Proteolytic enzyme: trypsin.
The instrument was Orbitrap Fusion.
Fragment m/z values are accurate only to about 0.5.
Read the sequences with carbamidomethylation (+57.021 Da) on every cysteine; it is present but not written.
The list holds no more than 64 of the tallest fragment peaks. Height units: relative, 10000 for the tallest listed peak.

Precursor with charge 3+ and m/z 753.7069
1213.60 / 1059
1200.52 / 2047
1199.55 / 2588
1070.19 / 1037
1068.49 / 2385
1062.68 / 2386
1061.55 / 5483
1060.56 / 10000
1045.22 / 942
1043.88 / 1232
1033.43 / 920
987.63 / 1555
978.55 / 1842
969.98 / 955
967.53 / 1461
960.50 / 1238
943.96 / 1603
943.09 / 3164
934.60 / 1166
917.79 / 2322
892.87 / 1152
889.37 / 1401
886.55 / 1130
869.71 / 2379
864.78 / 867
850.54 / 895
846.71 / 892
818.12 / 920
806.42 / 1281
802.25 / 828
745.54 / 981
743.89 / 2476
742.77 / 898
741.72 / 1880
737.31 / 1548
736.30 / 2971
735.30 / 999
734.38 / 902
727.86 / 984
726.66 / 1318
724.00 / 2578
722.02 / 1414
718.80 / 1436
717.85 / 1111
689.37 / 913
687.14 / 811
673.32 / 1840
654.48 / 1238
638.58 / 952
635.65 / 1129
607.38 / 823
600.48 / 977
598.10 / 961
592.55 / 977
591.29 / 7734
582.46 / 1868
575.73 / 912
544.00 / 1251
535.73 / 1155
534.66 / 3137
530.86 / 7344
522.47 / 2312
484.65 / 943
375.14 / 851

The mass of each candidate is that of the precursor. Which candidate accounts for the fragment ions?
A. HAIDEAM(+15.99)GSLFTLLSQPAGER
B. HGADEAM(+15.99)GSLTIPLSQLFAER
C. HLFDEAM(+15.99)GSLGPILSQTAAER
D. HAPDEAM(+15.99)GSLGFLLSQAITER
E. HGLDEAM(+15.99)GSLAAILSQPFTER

B - HGADEAM(+15.99)GSLTIPLSQLFAER. b and y ions with a match: 4 for A, 14 for B, 5 for C, 5 for D and 7 for E.

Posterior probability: 99%
Interpreted peaks: 375.14 is y3; 522.47 is y4; 530.86 is y9²⁺; 534.66 is b11-H2O²⁺; 544.00 is b11²⁺; 591.29 is b12-H2O²⁺; 600.48 is b12²⁺; 850.54 is y7; 869.71 is b17²⁺; 943.09 is b18²⁺; 978.55 is b19²⁺; 1060.56 is y9; 1199.55 is b12; 1200.52 is b12 13C